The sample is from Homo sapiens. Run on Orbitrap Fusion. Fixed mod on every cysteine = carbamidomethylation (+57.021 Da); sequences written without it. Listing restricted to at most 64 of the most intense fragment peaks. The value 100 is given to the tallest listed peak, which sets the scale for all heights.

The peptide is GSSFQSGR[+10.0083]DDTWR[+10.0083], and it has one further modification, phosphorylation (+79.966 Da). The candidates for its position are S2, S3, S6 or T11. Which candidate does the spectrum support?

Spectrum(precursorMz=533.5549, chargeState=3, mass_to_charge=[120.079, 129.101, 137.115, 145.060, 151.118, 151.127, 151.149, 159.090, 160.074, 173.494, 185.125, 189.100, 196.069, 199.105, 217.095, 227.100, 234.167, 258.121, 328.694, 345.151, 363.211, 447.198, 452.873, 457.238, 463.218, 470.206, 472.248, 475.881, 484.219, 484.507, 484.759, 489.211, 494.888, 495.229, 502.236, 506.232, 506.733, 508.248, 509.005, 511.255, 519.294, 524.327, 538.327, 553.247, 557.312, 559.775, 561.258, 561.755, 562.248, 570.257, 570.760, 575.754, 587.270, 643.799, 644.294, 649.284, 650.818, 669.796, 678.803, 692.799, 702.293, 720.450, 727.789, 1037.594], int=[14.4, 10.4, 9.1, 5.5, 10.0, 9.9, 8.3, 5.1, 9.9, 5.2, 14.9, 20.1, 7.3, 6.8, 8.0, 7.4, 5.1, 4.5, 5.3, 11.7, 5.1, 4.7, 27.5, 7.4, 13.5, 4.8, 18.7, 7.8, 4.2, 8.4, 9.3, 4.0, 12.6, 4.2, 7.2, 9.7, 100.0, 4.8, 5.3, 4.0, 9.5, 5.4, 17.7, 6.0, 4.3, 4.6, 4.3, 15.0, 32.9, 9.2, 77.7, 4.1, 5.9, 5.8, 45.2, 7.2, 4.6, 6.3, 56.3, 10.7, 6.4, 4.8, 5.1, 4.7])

Checked against b2 at 145.060 and y11++ at 727.789: S3 fits, no fit for S2. Fits S3, not S6: y8++ at 506.733, y9++ at 570.760 and y10++ at 644.294. y8++ at 506.733, y9++ at 570.760 and y10++ at 644.294 will fit S3 but will not fit T11. Answer: S3 (GSS[+79.9663]FQSGR[+10.0083]DDTWR[+10.0083]).

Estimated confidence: confident
Identified fragments: 506.733 is y8++ | 570.760 is y9++ | 678.803 is y11-H3PO4++ | 644.294 is y10++ | 562.248 is y9-NH3++ | 472.248 is y3 | 561.755 is y9-H2O++ | 185.125 is y1 | 120.079 is imm F | 463.218 is y7++ | 702.293 is y5 | 587.270 is y4 | 145.060 is b2 | 727.789 is y11++ | 159.090 is imm W